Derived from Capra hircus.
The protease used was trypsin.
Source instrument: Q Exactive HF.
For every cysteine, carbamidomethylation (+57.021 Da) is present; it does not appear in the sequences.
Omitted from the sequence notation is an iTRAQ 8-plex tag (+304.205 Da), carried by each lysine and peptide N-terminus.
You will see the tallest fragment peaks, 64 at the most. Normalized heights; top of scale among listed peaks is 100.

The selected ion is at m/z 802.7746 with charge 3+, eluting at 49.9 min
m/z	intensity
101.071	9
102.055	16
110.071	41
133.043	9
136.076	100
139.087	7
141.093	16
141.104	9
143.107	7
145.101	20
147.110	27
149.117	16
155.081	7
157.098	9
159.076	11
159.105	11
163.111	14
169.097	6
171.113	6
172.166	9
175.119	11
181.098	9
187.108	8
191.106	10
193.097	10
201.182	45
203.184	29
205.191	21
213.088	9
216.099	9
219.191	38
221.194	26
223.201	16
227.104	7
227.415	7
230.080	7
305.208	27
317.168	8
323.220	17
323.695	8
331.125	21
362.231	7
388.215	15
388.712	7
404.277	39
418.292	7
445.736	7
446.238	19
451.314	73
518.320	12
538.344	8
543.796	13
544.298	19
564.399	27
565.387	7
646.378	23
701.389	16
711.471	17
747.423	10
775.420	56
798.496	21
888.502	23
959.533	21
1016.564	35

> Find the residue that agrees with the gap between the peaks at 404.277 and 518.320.
Subtraction gives 114.043, which matches the residue mass of asparagine (N) (114.043).

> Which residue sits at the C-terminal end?
It is lysine (K).

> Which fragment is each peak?
m/z 136.076: immonium Y
m/z 451.314: y1
m/z 775.420: b4
m/z 404.277: b1
m/z 1016.564: b7
m/z 564.399: y2
m/z 305.208: tag ion
m/z 888.502: b5
m/z 646.378: b3
m/z 798.496: y4
m/z 959.533: b6
m/z 711.471: y3
m/z 102.055: immonium E
m/z 518.320: b2
m/z 747.423: a4
m/z 101.071: immonium Q

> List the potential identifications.
- VNQELAGYTGGDVSFLK (high)